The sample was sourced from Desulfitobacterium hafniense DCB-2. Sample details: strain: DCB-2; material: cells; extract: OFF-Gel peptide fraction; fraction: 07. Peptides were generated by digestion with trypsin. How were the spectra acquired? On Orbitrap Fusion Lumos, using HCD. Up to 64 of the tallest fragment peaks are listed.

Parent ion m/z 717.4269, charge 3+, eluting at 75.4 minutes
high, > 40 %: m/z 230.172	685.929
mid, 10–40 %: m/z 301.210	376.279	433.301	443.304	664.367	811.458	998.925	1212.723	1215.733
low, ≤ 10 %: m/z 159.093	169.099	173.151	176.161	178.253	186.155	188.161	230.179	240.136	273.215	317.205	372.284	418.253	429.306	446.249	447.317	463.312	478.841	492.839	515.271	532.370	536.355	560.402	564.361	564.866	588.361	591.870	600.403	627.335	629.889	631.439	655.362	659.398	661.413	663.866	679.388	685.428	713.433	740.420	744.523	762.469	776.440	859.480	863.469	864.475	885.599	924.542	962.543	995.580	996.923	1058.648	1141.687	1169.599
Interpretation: (tmt)-K(tmt)AINVSGVM(ox)DEVGK(tmt)
Probability correct: 99%
Modified residues: a TMT 6/10/11-plex tag on the N-terminus, a TMT 6/10/11-plex tag on K1, oxidation on M9 and a TMT 6/10/11-plex tag on K14; Elemental formula: C85[13C]12H167N20[15N]3O28S; Theoretical neutral mass: 2149.2385 Da; Precursor error: +9.5 ppm; Matched intensity: 29%; Backbone bonds with an ion: 9 of 13; Protein match: Periplasmic binding protein (Dhaf_0343, B8G1N7); Residues: 238-251; Neutral mass: 2149.259 Da; Peptide ends: one end was not made by the enzyme
Annotation: intact tag (230.172), y1 (376.279), y2 (433.301), b4++ (443.304), b5++ (492.839), y3 (532.370), b6++ (536.355), b7++ (564.866), y4 (661.413), y5 (776.440), y6-CH4SO (859.480), b4 (885.599)